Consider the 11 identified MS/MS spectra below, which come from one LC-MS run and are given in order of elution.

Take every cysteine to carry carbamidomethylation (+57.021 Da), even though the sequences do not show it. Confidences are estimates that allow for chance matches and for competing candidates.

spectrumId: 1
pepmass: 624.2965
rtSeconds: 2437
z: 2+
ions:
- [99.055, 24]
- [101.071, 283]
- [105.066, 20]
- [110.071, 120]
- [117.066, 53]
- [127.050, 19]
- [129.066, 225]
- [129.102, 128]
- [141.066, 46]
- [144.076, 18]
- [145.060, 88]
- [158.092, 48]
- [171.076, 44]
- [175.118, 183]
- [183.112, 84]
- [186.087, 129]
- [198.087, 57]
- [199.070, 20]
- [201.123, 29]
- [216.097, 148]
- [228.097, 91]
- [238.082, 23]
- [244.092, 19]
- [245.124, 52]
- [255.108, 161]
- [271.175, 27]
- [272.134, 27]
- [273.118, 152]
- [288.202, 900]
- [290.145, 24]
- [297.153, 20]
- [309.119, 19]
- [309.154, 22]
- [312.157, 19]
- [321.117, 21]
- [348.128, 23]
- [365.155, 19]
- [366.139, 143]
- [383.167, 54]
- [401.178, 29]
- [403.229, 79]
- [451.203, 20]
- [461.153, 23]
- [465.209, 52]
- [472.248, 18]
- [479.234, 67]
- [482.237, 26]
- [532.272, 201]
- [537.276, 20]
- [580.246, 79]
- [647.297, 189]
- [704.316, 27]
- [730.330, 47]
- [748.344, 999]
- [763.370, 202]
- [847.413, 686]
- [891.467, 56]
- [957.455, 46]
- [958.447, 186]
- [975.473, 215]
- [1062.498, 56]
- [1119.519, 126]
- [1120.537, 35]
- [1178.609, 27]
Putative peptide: GAGSQVTDEDLR (very strong, 99%)
Fragment assignments: a2 = 101.071; int. GS-28 = 117.066; int. GS-18 = 127.050; b2 = 129.066; int. GS = 145.060; a3 = 158.092; y1 = 175.118; int. VT-18 = 183.112; b3 = 186.087; int. SQ-18 = 198.087; int. VT = 201.123; int. SQ = 216.097; a4 = 245.124; b4-18 = 255.108; y2-17 = 271.175; b4 = 273.118; y2 = 288.202; b5-18 = 383.167; b5 = 401.178; y3 = 403.229; int. TDED = 461.153; y8-18^2 = 479.234; b6-18 = 482.237; y4 = 532.272; y5 = 647.297; y6-18 = 730.330; y6 = 748.344; y7 = 847.413; y8-18 = 957.455; y8-17 = 958.447; y8 = 975.473; y9 = 1062.498; y10 = 1119.519
Likely also present: HGANAEISTVKPEQYAR (3+, m/z 624.32): b5 = 451.203; y4 = 537.276; b6 = 580.246; y6 = 763.370; y7 = 891.467; y10 = 1178.609

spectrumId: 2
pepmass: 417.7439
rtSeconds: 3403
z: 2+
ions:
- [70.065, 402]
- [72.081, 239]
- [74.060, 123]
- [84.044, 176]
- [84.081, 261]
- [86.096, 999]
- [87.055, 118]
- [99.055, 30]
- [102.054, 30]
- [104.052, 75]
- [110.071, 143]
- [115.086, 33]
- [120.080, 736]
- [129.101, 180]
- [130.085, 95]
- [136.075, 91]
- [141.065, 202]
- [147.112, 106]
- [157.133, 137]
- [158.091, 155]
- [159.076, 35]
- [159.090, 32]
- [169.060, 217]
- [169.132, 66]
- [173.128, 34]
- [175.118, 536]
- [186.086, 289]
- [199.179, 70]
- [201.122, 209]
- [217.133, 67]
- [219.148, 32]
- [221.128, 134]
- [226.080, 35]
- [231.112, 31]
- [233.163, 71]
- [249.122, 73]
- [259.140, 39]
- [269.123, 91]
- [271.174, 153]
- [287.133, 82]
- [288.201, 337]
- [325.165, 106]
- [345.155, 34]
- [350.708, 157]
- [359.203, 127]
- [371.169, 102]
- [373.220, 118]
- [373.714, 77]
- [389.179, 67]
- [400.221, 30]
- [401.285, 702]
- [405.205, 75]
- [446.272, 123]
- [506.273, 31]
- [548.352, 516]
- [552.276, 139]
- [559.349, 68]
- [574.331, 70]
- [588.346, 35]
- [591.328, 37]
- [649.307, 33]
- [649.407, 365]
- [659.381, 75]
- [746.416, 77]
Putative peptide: ANTFIIR (very strong, 99%)
Fragment assignments: Imm-T = 74.060; Imm-L/I = 86.096; Imm-N = 87.055; Imm-F = 120.080; a2 = 158.091; b2-17 = 169.060; y1 = 175.118; b2 = 186.086; int. TF-28 = 221.128; int. TF-18 = 231.112; int. TF = 249.122; a3 = 259.140; b3-18 = 269.123; y2-17 = 271.174; b3 = 287.133; y2 = 288.201; y6-18^2 = 373.220; y6-17^2 = 373.714; y3 = 401.285; y4 = 548.352; y6-17 = 746.416

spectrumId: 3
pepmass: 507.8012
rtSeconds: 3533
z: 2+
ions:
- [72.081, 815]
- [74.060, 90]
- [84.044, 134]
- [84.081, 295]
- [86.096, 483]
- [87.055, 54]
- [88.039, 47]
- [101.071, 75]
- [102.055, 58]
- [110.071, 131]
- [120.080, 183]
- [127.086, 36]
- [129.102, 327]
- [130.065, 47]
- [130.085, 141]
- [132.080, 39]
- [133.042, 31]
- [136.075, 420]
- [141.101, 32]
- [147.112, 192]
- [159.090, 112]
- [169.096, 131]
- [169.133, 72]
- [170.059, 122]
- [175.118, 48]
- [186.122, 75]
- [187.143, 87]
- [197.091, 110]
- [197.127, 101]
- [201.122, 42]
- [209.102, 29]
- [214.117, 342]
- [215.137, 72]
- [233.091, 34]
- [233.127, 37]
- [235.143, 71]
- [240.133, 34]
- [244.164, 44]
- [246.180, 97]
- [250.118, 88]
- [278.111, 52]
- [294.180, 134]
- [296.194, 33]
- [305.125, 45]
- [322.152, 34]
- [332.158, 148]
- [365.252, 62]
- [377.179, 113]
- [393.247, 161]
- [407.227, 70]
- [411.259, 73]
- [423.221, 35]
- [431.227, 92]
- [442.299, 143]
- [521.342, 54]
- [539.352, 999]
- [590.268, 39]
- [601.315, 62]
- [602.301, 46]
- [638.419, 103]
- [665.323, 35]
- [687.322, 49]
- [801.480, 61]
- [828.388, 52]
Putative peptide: VNYVPPVVK (very strong, 99%)
Fragment assignments: Imm-V = 72.081; Imm-K-17 = 84.081; Imm-N = 87.055; y1-18 = 129.102; y1-17 = 130.085; Imm-Y = 136.075; y1 = 147.112; int. VP-28 = 169.133; a2 = 186.122; b2-17 = 197.091; int. VP = 197.127; b2 = 214.117; y2 = 246.180; int. NY-28 = 250.118; int. NY = 278.111; int. VPP = 294.180; int. PVV = 296.194; b3 = 377.179; int. VPPV = 393.247; y4 = 442.299; y5 = 539.352; y6 = 638.419; y7 = 801.480

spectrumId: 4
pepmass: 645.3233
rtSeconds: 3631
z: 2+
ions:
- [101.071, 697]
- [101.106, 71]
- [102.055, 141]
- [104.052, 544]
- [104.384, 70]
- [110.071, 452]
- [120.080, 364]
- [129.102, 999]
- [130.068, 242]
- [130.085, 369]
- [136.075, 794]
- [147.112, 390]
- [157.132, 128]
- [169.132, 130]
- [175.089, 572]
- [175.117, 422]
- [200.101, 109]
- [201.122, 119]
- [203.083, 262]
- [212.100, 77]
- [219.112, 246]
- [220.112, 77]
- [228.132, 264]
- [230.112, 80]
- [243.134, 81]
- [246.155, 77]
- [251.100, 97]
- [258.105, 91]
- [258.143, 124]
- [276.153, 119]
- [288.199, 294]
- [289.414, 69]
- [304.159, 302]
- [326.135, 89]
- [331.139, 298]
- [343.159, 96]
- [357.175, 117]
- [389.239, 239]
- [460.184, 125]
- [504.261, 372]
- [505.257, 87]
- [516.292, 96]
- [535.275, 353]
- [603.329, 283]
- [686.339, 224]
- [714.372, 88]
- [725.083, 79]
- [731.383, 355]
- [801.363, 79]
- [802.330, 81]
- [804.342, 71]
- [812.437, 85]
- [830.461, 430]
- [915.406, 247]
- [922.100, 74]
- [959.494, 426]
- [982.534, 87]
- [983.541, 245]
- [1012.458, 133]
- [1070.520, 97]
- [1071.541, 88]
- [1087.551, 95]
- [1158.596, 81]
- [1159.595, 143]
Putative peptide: MAQEVQVDIEK (very strong, 99%)
Fragment assignments: Imm-Q = 101.071; Imm-K = 101.106; Imm-E = 102.055; Imm-M = 104.052; y1-18 = 129.102; y1-17 = 130.085; y1 = 147.112; a2 = 175.089; int. AQ = 200.101; b2 = 203.083; int. VQ = 228.132; int. QE-28 = 230.112; int. IE = 243.134; int. QE = 258.105; y2-18 = 258.143; y2 = 276.153; b3 = 331.139; int. QVD = 343.159; int. QEV = 357.175; y3 = 389.239; b4 = 460.184; y4 = 504.261; y9-18^2 = 535.275; y5 = 603.329; y6-17 = 714.372; y6 = 731.383; y7-18 = 812.437; y7 = 830.461; y8 = 959.494; y9-17 = 1070.520; y9 = 1087.551; y10 = 1158.596

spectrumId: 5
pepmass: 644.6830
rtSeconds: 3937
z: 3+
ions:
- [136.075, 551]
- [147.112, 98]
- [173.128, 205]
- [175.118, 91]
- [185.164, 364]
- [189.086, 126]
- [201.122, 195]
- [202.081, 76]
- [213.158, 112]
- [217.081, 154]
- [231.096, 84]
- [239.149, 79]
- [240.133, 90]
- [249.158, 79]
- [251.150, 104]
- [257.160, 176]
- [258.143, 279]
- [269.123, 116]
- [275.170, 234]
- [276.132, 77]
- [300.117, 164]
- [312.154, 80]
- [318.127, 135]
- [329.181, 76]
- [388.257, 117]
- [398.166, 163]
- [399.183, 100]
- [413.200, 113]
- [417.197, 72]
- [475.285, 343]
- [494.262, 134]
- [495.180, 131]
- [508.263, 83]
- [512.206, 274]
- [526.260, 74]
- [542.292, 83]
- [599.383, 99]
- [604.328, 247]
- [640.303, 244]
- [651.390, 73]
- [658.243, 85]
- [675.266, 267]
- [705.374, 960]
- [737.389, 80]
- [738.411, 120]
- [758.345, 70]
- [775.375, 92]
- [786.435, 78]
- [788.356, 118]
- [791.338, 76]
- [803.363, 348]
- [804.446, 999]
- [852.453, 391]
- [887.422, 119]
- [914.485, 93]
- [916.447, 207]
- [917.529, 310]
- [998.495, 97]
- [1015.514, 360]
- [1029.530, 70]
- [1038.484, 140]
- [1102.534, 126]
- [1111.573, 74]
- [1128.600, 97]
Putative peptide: LVKPGNENYLVTESIQK (very strong, 99%)
Fragment assignments: Imm-Y = 136.075; y1 = 147.112; int. VT-28 = 173.128; a2 = 185.164; int. ES-28 = 189.086; int. VT = 201.122; b2 = 213.158; int. ES = 217.081; int. TE = 231.096; y2-18 = 257.160; y2-17 = 258.143; int. PGN = 269.123; y2 = 275.170; int. TES-18 = 300.117; int. TES = 318.127; int. SIQ = 329.181; y3 = 388.257; int. PGNE = 398.166; int. VTES = 417.197; y4 = 475.285; b9^2 = 508.263; int. PGNEN = 512.206; y5 = 604.328; int. PGNENY = 675.266; y6 = 705.374; b7 = 738.411; y7-18 = 786.435; y7 = 804.446; b8 = 852.453; y8 = 917.529; b9-17 = 998.495; b9 = 1015.514; b10-17 = 1111.573; b10 = 1128.600

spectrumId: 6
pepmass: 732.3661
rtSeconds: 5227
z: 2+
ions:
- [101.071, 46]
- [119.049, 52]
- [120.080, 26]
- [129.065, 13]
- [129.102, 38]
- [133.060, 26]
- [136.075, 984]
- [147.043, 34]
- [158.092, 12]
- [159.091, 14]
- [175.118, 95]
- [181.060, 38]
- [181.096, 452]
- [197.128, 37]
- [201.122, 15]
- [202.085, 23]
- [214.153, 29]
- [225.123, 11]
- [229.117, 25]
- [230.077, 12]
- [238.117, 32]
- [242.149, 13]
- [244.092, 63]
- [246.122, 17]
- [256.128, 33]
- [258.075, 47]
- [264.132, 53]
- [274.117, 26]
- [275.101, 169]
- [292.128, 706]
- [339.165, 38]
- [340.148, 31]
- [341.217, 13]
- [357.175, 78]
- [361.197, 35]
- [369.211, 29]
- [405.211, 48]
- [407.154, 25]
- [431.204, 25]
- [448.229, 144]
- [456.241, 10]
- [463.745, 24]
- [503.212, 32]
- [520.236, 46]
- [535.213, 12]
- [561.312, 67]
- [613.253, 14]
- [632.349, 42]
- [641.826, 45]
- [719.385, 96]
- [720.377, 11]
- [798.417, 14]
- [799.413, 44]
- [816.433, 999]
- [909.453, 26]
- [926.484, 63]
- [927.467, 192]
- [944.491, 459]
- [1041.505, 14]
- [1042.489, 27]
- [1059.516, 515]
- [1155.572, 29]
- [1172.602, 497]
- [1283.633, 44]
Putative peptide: YQIDQPSAISWR (very strong, 99%)
Fragment assignments: Imm-Q = 101.071; Imm-Y = 136.075; y1-17 = 158.092; Imm-W = 159.091; y1 = 175.118; int. IS = 201.122; int. QI-28 = 214.153; int. ID = 229.117; int. PSA-18 = 238.117; int. QI = 242.149; int. DQ = 244.092; int. PSA = 256.128; a2 = 264.132; b2-18 = 274.117; b2-17 = 275.101; b2 = 292.128; int. QID = 357.175; y2 = 361.197; int. PSAI = 369.211; b3 = 405.211; y3-17 = 431.204; y3 = 448.229; int. PSAIS = 456.241; y8-18^2 = 463.745; b4-17 = 503.212; b4 = 520.236; y4 = 561.312; y5 = 632.349; y11-18^2 = 641.826; y6 = 719.385; y7-18 = 798.417; y7-17 = 799.413; y7 = 816.433; y8-18 = 926.484; y8-17 = 927.467; y8 = 944.491; y9-18 = 1041.505; y9-17 = 1042.489; y9 = 1059.516; y10-17 = 1155.572; y10 = 1172.602; y11-17 = 1283.633

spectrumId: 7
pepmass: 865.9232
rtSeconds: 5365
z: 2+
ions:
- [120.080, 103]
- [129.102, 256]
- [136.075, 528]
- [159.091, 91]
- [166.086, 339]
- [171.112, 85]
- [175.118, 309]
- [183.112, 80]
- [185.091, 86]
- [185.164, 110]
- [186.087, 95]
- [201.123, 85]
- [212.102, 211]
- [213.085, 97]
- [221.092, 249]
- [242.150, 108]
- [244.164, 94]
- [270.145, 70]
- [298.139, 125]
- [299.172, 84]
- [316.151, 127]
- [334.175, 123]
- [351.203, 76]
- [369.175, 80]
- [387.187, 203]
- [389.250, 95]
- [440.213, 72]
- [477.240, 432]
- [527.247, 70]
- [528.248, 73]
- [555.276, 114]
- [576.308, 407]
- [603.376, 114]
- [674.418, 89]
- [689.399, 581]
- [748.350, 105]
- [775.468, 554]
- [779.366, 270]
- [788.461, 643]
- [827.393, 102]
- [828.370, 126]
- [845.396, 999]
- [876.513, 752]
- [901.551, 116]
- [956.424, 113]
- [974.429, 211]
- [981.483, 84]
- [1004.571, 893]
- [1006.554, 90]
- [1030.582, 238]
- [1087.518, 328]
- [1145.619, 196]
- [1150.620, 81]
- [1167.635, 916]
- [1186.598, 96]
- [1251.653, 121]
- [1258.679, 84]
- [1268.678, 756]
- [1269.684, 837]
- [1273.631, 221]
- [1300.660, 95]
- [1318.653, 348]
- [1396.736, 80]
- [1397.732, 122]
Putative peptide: DSLAASVLEPGAENETK (very strong, 99%)
Fragment assignments: y1-18 = 129.102; b3-18 = 298.139; b3 = 316.151; b4-18 = 369.175; b4 = 387.187; b5-18 = 440.213; b6-18 = 527.247; y7 = 748.350; y8-18 = 827.393; y8-17 = 828.370; y8 = 845.396; y9-18 = 956.424; y9 = 974.429; y10 = 1087.518; y11 = 1186.598; y12 = 1273.631

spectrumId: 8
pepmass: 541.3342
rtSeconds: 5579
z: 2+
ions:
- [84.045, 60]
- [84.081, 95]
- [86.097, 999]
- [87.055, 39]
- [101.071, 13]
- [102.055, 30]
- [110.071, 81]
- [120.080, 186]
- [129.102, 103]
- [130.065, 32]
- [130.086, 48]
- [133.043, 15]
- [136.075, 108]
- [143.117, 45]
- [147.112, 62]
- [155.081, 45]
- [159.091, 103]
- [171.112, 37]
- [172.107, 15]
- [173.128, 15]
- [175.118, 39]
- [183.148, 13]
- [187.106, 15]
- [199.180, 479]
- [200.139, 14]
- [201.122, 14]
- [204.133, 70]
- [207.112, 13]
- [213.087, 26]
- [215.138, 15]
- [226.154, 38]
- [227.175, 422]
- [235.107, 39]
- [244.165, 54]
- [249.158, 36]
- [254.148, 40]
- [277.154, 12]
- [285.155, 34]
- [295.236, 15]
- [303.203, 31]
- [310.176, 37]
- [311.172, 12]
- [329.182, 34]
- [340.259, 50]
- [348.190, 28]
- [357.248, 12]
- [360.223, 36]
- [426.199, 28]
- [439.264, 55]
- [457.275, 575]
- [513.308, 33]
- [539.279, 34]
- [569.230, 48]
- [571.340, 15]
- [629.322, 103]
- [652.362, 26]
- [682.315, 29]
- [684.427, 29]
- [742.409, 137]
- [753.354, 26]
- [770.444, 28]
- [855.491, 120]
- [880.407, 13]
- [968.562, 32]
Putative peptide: ILLLGDPGVGK (very strong, 99%)
Fragment assignments: Imm-K-17 = 84.081; Imm-L/I = 86.097; y1-18 = 129.102; y1-17 = 130.086; int. LG-28 = 143.117; y1 = 147.112; int. PG = 155.081; int. LG = 171.112; y2-17 = 187.106; a2 = 199.180; y2 = 204.133; int. DP = 213.087; b2 = 227.175; int. PGV = 254.148; y3 = 303.203; int. PGVG = 311.172; b3 = 340.259; y4 = 360.223; y5 = 457.275; y7 = 629.322; y8 = 742.409; y9 = 855.491

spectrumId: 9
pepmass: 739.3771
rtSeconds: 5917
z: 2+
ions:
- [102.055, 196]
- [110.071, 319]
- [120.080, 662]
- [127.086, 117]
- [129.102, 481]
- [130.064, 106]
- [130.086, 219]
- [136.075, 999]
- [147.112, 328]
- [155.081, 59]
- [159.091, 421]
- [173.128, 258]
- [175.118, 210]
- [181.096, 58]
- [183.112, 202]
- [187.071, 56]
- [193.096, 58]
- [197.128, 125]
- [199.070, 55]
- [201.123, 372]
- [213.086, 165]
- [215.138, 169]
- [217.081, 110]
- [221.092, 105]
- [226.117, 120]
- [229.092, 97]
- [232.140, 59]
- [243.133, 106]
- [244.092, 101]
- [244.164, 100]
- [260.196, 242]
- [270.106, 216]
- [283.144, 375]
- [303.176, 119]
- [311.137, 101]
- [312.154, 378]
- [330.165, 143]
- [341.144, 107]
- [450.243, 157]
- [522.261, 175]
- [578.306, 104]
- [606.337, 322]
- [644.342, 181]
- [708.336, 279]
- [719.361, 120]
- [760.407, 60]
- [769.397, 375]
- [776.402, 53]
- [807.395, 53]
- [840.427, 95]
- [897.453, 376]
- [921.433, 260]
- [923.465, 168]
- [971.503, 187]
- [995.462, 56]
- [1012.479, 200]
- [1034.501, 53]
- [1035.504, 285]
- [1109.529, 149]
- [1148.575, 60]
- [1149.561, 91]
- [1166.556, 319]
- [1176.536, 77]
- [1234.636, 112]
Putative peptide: ISEINNVWM[Oxidation]DLK (strong, 90%)
Fragment assignments: Imm-E = 102.055; y1-18 = 129.102; y1-17 = 130.086; y1 = 147.112; Imm-W = 159.091; a2 = 173.128; b2-18 = 183.112; b2 = 201.123; y2 = 260.196; b3-18 = 312.154; b3 = 330.165; y4 = 522.261; y5-64 = 644.342; y5 = 708.336; y6 = 807.395; y9 = 1148.575
Likely also present: FYGPDGAYGVFAGR (2+, m/z 738.85): y1 = 175.118; y2 = 232.140; y3 = 303.176; b2 = 311.137; y4 = 450.243; y6 = 606.337; y7 = 769.397; y8 = 840.427; y9 = 897.453; y10 = 1012.479; y11 = 1109.529; y12 = 1166.556

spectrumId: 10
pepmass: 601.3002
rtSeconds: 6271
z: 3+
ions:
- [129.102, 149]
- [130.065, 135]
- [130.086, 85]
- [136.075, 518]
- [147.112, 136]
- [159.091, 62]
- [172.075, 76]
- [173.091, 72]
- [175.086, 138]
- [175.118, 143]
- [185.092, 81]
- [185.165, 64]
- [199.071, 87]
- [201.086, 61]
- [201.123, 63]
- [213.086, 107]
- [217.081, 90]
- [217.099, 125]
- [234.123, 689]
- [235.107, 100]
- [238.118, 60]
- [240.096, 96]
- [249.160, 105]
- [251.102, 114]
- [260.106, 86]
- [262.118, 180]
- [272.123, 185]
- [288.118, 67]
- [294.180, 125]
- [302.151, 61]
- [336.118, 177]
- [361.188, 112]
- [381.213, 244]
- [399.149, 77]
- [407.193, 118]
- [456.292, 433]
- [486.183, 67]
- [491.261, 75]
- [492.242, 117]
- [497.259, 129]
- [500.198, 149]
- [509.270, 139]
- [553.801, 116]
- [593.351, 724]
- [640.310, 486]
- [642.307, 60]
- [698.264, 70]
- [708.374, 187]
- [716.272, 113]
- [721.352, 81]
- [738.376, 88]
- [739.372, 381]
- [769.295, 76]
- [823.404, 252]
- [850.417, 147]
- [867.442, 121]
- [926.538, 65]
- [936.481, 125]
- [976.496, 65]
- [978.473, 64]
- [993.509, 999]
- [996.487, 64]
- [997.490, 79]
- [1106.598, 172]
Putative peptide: NFVGDYIGLDDHPALR (very strong, 99%)
Fragment assignments: Imm-Y = 136.075; y1 = 175.118; a2 = 234.123; b2 = 262.118; int. VGD = 272.123; int. GDY = 336.118; b3 = 361.188; y4 = 456.292; y9^2 = 497.259; y10^2 = 553.801; y5 = 593.351; y6 = 708.374; y13^2 = 721.352; y7 = 823.404; y8 = 936.481; y9 = 993.509; y10 = 1106.598
Likely also present: ETADTDTAEQVMQSFK (3+, m/z 600.94): y1 = 147.112; y2 = 294.180; y3 = 381.213; y4 = 509.270; y5 = 640.310; y7 = 867.442

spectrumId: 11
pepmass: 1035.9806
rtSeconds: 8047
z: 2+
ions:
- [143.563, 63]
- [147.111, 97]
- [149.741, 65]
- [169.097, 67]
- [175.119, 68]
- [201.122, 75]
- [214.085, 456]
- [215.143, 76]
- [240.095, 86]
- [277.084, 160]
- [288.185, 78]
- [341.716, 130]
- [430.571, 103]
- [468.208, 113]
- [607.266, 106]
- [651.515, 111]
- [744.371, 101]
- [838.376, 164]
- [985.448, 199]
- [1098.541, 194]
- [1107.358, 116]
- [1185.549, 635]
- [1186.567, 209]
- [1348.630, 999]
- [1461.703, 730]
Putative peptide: FM[Oxidation]ESVIYSLFNYGSNQR (strong, 90%)
Fragment assignments: y1 = 175.119; int. SL = 201.122; int. M[Oxidation]E = 277.084; y7 = 838.376; y8 = 985.448; y9 = 1098.541; y10 = 1185.549; y11 = 1348.630; y12 = 1461.703

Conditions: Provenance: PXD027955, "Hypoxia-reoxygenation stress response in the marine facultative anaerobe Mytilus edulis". Taxon: Mytilus edulis. Sample details: material: digestive gland mitochondria; extract: phosphoprotein enrichment; treatment: normoxic control. Cleavage enzyme: trypsin. The mass spectrometer used for acquisition was Q Exactive.